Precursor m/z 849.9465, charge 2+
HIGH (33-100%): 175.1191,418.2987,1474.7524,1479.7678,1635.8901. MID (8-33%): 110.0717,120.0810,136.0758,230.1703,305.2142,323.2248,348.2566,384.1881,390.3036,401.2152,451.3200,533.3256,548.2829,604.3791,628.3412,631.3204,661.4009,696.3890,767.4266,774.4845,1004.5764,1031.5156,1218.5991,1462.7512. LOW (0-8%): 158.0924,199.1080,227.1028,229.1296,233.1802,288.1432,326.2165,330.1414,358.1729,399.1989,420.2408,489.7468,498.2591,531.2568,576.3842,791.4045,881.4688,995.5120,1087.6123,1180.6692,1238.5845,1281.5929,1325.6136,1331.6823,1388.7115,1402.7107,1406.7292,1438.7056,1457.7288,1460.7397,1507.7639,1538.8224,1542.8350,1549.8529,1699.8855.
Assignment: [+304.2071]-LWGLTEM[+15.9949]FPER
Probability correct: 0.99
Competing matches: nothing close
Precursor error: +0.8 ppm; Explained intensity: 31%; Bond coverage: 8 of 10; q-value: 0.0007
Fragment annotation:
mz,ion
175.1191,y(1) +R
401.2152,y(3) +PE
548.2829,y(4) +F
1281.5929,y(10)
418.2987,b(1) +[+304.2071]-L
604.3791,b(2) +W
661.4009,b(3) +G
774.4845,b(4) +L
1004.5764,b(6) +TE
158.0924,y(1)-NH3
384.1881,y(3)-NH3
531.2568,y(4)-NH3
631.3204,y(5)-CH4SO
1031.5156,y(9)-CH4SO
1087.6123,b(7)-CH4SO
390.3036,a(1)
576.3842,a(2)
120.0810,immonium F
305.2142,intact tag

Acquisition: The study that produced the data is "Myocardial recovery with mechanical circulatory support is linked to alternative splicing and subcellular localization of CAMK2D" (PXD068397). The sample under study is from Homo sapiens. enzyme=trypsin. Mass spectrometer: Q Exactive HF-X. Fragments with a clear isotope pattern were recalculated as singly charged ions.